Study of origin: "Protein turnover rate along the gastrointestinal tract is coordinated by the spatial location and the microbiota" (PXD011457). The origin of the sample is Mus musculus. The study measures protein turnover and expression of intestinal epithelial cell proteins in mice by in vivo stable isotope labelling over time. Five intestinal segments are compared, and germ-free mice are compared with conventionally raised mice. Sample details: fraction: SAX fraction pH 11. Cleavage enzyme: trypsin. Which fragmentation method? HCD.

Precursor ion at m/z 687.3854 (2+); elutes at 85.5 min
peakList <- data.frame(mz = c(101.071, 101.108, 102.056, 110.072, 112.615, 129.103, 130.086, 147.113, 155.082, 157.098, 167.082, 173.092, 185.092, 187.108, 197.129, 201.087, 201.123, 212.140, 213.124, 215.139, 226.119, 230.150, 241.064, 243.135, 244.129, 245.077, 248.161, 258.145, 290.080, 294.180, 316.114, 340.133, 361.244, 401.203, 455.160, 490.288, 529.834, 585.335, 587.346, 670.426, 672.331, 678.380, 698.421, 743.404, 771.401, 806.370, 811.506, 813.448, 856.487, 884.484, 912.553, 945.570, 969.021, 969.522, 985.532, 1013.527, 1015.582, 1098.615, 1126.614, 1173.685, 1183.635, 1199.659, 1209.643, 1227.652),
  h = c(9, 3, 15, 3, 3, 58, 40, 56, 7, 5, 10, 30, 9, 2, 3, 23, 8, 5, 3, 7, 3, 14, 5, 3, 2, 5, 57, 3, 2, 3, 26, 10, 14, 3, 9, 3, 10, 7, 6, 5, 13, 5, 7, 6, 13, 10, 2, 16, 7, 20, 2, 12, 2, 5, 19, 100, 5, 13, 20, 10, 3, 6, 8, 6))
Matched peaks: 147.11 y1 +K, 248.16 y2 +T, 361.24 y3 +I, 490.29 y4 +E, 945.57 y8, 529.83 y9++ +I, 1173.69 y10 +D, 587.35 y10++, 201.09 b2 +AE, 316.11 b3 +D, 672.33 b6 +ISR, 771.40 b7 +V, 884.48 b8 +L, 1013.53 b9 +E, 1126.61 b10 +I, 1227.65 b11 +T, 129.10 y1-H2O, 130.09 y1-NH3, 230.15 y2-H2O, 1209.64 b11-H2O, 173.09 a2, 743.40 a7, 856.49 a8, 985.53 a9, 1098.62 a10, 1199.66 a11, 678.38 parent-H2O++, 197.13 internal-IT-H2O, 201.12 internal-IS, 215.14 internal-IT, 243.14 internal-LE, 245.08 internal-ED, 101.11 imm K, 102.06 imm E
Candidates:
#1 AEDISRVLEITK | 0.99
PTMs: none; Chemical formula: C59H104N16O21; Precursor error: +0.0 ppm; Intensity explained: 80%; Bonds covered: 9 of 11; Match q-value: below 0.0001; Protein: 11-beta-hydroxysteroid dehydrogenase type 2 (Hsd11b2, P51661); Position in protein: 142-153; Precursor neutral mass: 1372.756 Da